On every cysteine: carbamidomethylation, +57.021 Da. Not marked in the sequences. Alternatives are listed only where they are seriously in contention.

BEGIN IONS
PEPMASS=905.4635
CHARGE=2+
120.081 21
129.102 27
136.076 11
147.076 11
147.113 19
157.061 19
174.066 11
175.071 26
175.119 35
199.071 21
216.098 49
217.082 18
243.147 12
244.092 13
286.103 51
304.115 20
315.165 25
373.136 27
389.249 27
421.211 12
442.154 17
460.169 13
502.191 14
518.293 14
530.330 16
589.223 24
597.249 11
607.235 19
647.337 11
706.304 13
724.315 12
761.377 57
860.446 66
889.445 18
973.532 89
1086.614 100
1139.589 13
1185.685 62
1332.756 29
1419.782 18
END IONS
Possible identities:
* SSESSFVILVNEENKK - 0.99
PTMs: none
Chemical formula: C78H128N20O29
Calculated mass: 1808.9156 Da
Error: -1.7 ppm
Cleavages seen: 13 of 15
Measured neutral mass: 1808.912 Da
Explained peaks:
y1 147.113
y3 389.249
y4 518.293
y5 647.337
y6 761.377
y7 860.446
y8 973.532
y9 1086.614
y10 1185.685
y11 1332.756
y12 1419.782
b2 175.071
b3 304.115
b7 724.315
y1-H2O 129.102
b2-H2O 157.061
b3-H2O 286.103
b4-H2O 373.136
b5-H2O 460.169
b6-H2O 607.235
b7-H2O 706.304
a2 147.076
internal-SE-H2O 199.071
internal-NE-CO 216.098
internal-SE 217.082
internal-NK 243.147
internal-NE 244.092
internal-SSFV 421.211
imm(F) 120.081

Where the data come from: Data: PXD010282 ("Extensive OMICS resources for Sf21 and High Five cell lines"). The study's record names Spodoptera frugiperda and Trichoplusia ni. The sample: strain: Sf21; material: cells; extract: tryptic peptides, high pH reversed-phase prefractionated; method: MaxQuant Andromeda peak list, HCD FTMS. Proteolysis was carried out with trypsin. Charge deconvolution was applied to those fragments whose charge was readable.